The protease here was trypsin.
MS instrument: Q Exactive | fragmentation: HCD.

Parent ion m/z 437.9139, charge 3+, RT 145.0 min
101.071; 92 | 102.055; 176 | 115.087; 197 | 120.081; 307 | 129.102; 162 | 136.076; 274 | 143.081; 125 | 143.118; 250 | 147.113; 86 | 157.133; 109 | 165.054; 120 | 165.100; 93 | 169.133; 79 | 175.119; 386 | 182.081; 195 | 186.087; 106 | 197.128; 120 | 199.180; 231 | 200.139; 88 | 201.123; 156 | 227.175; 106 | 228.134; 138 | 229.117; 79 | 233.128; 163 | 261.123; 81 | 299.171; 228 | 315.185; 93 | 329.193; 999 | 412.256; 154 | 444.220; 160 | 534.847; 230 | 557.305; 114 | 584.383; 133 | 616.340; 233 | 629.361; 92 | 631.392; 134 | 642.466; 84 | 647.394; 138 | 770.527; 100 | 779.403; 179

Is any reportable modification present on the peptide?
No, none to report.

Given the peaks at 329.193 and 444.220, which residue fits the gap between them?
The spacing comes out at 115.027. That corresponds to aspartate (D), residue mass 115.027.

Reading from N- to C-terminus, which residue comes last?
Arginine, i.e. R.

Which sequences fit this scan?
  VQALITELDPGR, probability 99%

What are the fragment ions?
| m/z | ion |
|---|---|
| 101.071 | Imm-Q |
| 102.055 | Imm-E |
| 165.100 | y3++ |
| 175.119 | y1 |
| 200.139 | a2 |
| 228.134 | b2 |
| 299.171 | b3 |
| 329.193 | y3 |
| 412.256 | b4 |
| 444.220 | y4 |
| 557.305 | y5 |

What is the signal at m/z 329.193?
The annotation at m/z 329.193 is y3, which stands for the last 3 residues (PGR), charge 1+.